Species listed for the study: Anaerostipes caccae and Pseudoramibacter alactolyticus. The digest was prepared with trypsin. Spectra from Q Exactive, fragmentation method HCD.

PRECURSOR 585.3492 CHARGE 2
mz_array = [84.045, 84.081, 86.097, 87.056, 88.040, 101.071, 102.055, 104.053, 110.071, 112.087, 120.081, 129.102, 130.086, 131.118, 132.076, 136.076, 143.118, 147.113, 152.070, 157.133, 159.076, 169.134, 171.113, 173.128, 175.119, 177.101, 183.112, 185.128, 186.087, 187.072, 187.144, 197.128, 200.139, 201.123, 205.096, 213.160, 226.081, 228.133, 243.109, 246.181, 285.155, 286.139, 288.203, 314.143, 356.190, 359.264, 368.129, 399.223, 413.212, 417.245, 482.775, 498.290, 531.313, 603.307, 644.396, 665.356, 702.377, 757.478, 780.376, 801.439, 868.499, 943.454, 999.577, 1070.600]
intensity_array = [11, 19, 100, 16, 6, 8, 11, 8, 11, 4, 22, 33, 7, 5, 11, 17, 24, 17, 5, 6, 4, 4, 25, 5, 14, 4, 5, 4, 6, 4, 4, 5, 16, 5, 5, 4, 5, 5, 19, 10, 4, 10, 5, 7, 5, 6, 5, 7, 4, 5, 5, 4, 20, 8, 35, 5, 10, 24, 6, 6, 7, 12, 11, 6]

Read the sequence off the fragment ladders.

Precursor (2+) at m/z 585.3492: neutral mass 1168.684 Da.

Stepping through the y ions from the C-terminus, beginning from water plus a proton (19.018):
y1 147.113: +128.095 = K
y2 246.181: +99.068 = V
y3 359.264: +113.083 = L/I
y5 531.313: +172.049 = a gap, perhaps D + G
y6 644.396: +113.083 = L/I
y7 757.478: +113.082 = L/I
y9 999.577: +242.099 = a gap, perhaps N + Q
y10 1070.600: +71.023 = A
Step from the last y ion to MH+: 99.09 = V

From a start of one proton (1.007), the b ions read from the N-terminal end:
b2 171.113: +170.106 = a gap, perhaps A + V, or G + L/I
b3 285.155: +114.042 = N
b4 413.212: +128.057 = Q

From these steps alone: VANQLL[172.049]LVK. L is written for L/I.

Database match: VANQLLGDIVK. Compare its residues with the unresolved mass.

GD weighs 172.048, for the gap of 172.049.
Its calculated mass is 1168.682 Da, and the precursor gives 1168.684.

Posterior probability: 99%
Labelled peaks:
86.097	L/I immonium
644.396	y6
129.102	y1-H2O
171.113	b2
757.478	y7
143.118	a2
531.313	y5
243.109	int. NQ
84.081	K-NH3 immonium
147.113	y1
87.056	N immonium
84.045	Q-NH3 immonium
999.577	y9
286.139	int. LGD
246.181	y2
101.071	Q immonium
399.223	int. LLGD
130.086	y1-NH3
868.499	y8-NH3
314.143	int. ANQ
359.264	y3
1070.600	y10
186.087	int. AN
88.040	D immonium
356.190	int. NQL
413.212	b4
285.155	b3
213.160	int. IV